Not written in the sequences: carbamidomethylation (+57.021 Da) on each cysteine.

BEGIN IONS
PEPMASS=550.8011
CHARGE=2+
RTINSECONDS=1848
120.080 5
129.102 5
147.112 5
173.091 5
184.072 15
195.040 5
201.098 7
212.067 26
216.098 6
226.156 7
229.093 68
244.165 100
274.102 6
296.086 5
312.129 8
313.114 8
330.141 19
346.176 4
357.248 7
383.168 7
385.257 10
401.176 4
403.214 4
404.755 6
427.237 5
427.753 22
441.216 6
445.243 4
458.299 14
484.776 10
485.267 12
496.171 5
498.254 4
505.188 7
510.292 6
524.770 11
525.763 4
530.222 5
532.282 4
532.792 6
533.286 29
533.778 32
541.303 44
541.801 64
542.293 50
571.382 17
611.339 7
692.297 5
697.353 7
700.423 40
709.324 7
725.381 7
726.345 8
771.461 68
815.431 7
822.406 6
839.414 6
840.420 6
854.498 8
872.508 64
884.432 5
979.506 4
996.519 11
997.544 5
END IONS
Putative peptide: NNTAEITIPK
Probability: 99%
Could also be: none in contention
Modified residues: none; Chemical formula: C47H81N13O17; Calculated monoisotopic mass: 1099.5873 Da; Precursor mass error: +0.3 ppm
Peak annotations:
ion	m/z
y2	244.165
y7	771.461
b2	229.093
p-H2O 2+	541.801
y8	872.508
p-NH3 2+	542.293
y6	700.423
b2-NH3	212.067
y8-H2O 2+	427.753
b3	330.141
y5	571.382
y4	458.299
y9-NH3 2+	485.267
y9-H2O 2+	484.776
b3-H2O	312.129
b3-NH3	313.114
y8-H2O	854.498
b7-H2O	726.345
b4-H2O	383.168
y3	357.248
a2	201.098
y2-H2O	226.156
internal-NT	216.098
b8-NH3	840.420
y1	147.112
b5	530.222
y1-H2O	129.102
internal-TA	173.091
b4	401.176

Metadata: The sample: run type: standard. MS/MS fragmentation: HCD. The peptides are synthetic standards.